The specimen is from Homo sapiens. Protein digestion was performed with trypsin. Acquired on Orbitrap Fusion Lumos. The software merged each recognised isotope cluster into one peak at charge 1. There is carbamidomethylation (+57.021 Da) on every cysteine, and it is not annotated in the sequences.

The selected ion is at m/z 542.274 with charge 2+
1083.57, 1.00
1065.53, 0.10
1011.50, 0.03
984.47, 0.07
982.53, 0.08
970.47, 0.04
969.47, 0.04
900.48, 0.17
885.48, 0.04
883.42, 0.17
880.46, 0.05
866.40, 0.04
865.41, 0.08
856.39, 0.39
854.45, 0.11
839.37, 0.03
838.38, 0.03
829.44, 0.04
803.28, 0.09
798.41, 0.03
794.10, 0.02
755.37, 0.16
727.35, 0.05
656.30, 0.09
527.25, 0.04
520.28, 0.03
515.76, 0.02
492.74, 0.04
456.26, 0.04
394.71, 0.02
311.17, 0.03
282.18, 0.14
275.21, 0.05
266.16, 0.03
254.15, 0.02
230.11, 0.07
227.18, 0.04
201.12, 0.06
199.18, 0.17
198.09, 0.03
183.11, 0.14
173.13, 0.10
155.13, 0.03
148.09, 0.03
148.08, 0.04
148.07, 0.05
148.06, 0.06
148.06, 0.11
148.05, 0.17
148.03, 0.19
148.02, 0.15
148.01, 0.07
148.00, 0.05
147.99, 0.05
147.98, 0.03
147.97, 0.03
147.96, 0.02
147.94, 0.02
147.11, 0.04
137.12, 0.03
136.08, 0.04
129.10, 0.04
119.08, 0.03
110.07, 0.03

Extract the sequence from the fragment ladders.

The neutral mass calculated from the precursor m/z 542.274 and charge 2+ is 1082.533 Da.

The y ions, taken from the C-terminus, build up from water plus a proton (19.018):
y1 155.13: +136.11 = K(+8.01)
y ion 527.25: +372.12 = residues not identified by this step
y ion 656.30: +129.05 = E
y ion 755.37: +99.07 = V
y ion 883.42: +128.05 = Q
y ion 984.47: +101.05 = T
From the last y ion to the whole peptide (MH+): 99.07 = V

So far the sequence reads VTQVE[gap 372.12]K(+8.01), with masses in place of the unread parts.

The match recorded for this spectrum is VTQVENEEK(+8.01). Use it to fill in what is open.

NEE weighs 372.128, for the gap of 372.12.
Calculated mass 1082.534 Da; observed 1082.533 Da.

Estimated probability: 0.99
Matched peaks: 137.12 -> y1-H2O | 155.13 -> y1 | 173.13 -> a2 | 183.11 -> b2-H2O | 201.12 -> b2 | 266.16 -> y2-H2O | 311.17 -> b3-H2O | 492.74 -> y8^2 | 527.25 -> y4 | 656.30 -> y5 | 755.37 -> y6 | 865.41 -> y7-H2O | 866.40 -> y7-NH3 | 883.42 -> y7 | 984.47 -> y8